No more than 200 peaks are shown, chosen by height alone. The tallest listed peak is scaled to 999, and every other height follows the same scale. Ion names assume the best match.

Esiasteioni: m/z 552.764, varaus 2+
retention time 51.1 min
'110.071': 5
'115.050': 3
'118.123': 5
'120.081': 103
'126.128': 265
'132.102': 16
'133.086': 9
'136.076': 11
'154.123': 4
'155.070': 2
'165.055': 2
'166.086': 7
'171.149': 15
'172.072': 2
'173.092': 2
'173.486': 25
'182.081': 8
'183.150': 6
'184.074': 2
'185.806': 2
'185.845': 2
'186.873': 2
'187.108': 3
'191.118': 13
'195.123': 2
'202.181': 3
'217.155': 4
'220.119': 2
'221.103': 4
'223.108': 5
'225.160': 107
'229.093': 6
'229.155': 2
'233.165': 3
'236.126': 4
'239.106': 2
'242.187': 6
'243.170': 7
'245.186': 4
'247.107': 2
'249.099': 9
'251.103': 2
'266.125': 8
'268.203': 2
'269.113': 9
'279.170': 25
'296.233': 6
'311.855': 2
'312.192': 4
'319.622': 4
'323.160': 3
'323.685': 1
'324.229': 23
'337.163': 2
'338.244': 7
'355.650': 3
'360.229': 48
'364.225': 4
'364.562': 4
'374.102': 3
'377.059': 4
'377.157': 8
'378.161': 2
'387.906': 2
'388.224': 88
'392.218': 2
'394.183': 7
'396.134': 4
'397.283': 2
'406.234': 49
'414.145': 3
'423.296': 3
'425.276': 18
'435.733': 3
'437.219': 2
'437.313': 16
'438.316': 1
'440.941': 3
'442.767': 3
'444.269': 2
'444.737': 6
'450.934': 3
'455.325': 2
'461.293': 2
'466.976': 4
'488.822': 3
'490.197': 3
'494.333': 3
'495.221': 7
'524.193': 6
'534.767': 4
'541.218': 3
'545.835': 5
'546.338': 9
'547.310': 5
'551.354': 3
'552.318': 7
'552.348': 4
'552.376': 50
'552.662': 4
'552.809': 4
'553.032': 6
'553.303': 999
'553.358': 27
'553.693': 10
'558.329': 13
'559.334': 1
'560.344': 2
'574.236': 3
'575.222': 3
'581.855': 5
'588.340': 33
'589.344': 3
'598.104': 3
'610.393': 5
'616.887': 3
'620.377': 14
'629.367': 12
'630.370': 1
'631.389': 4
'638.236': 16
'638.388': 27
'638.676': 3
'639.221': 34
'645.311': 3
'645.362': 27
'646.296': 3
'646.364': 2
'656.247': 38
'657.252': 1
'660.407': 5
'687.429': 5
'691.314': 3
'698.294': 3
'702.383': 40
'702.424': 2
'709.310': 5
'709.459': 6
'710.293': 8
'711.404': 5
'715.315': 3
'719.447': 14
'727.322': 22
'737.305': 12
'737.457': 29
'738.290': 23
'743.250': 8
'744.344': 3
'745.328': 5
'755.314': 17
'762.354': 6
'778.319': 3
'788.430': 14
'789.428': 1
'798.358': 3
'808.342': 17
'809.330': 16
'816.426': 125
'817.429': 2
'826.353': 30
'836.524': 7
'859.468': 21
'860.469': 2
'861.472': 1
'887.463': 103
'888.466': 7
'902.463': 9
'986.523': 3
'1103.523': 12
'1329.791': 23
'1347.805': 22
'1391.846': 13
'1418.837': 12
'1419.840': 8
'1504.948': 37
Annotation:
  132.102 y1 +L
  279.170 y2 +F
  266.125 b2 +QH
  394.183 b3 +Q
  541.218 b4 +M[+15.9949]
  656.247 b5 +D
  755.314 b6 +V
  826.353 b7 +A
  249.099 b2-NH3
  377.157 b3-NH3
  524.193 b4-NH3
  638.236 b5-H2O
  639.221 b5-NH3
  319.622 b5-H2O^2+
  691.314 b6-CH4SO
  737.305 b6-H2O
  738.290 b6-NH3
  762.354 b7-CH4SO
  808.342 b7-H2O
  809.330 b7-NH3
  727.322 a6
  798.358 a7
  490.197 internal-QM[+15.9949]DV
  110.071 H immonium
  120.081 F immonium
  378.161 b3-NH3 isotope
  657.252 b5 isotope
Proposed sequence: QHQM[+15.9949]DVAFL - 99%
Cleavages seen: 7 of 8 | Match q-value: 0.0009 | Precursor neutral mass: 1103.513 Da | Order not shown by the fragments: Q1-H2

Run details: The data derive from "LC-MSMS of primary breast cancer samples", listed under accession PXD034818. Sample from Homo sapiens. Experimental condition: material: primary breast tumour tissue; clinical group: breast cancer; treatment: none (no chemotherapy before resection); extract: MHC class I-associated peptides. The experiment did not involve protease digestion of the sample. Which instrument? Orbitrap Fusion.